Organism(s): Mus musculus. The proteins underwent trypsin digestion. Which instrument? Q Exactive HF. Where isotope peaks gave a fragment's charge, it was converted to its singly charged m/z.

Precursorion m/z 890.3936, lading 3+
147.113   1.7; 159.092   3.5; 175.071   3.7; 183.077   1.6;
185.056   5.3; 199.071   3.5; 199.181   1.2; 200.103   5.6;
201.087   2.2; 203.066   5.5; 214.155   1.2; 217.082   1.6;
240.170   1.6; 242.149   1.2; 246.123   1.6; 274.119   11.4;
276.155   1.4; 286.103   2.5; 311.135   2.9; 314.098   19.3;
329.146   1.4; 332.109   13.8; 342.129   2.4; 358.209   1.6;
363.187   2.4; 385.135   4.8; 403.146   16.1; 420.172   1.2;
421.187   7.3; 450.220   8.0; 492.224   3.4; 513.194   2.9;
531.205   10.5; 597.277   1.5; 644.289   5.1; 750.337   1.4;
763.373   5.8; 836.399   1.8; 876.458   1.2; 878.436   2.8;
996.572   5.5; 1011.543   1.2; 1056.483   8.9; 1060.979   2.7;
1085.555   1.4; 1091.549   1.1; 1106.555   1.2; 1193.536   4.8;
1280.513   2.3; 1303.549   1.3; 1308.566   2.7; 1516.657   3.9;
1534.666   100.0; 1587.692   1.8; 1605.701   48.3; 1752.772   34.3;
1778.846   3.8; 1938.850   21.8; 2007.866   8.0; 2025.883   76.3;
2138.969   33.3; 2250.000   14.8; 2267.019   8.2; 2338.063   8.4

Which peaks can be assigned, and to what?
147.113 y1, 276.155 y2, 363.187 y3, 450.220 y4, 836.399 y8, 1056.483 y10, 1193.536 y11, 597.277 y11++, 1308.566 y12, 1534.666 y14, 1605.701 y15, 1752.772 y16, 1938.850 y17, 2025.883 y18, 2138.969 y19, 2267.019 y20, 2338.063 y21, 203.066 b2, 332.109 b3, 403.146 b4, 531.205 b5, 644.289 b6, 1516.657 y14-H2O, 1587.692 y15-H2O, 2007.866 y18-H2O, 1060.979 y19-H2O++, 2250.000 y20-NH3, 185.056 b2-H2O, 314.098 b3-H2O, 385.135 b4-H2O, 513.194 b5-H2O, 175.071 a2, 183.077 internal-EA-H2O, 199.071 internal-SE-H2O, 200.103 internal-AQ, 201.087 internal-EA, 214.155 internal-QI-CO, 217.082 internal-SE, 242.149 internal-QI, 246.123 internal-SW-CO, 274.119 internal-SW, 311.135 internal-EAQ-H2O, 329.146 internal-EAQ, 342.129 internal-PED, 421.187 internal-SWF, 492.224 internal-SWFA, 159.092 imm. W

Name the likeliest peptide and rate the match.
DSEAQISWFAPEDHGYGTEVSSEK
Estimated confidence: 0.99
Alternatives: n/a

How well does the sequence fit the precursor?
The error is +0.9 ppm relative to the theoretical m/z of 890.3928.

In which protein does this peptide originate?
ATP-dependent DNA/RNA helicase DHX36 (Dhx36, Q8VHK9), residues 102 to 125.

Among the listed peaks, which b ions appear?
b2, b3, b4, b5 and b6.

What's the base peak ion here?
m/z 1534.666, ion y14, the last 14 residues (PEDHGYGTEVSSEK), charge 1+.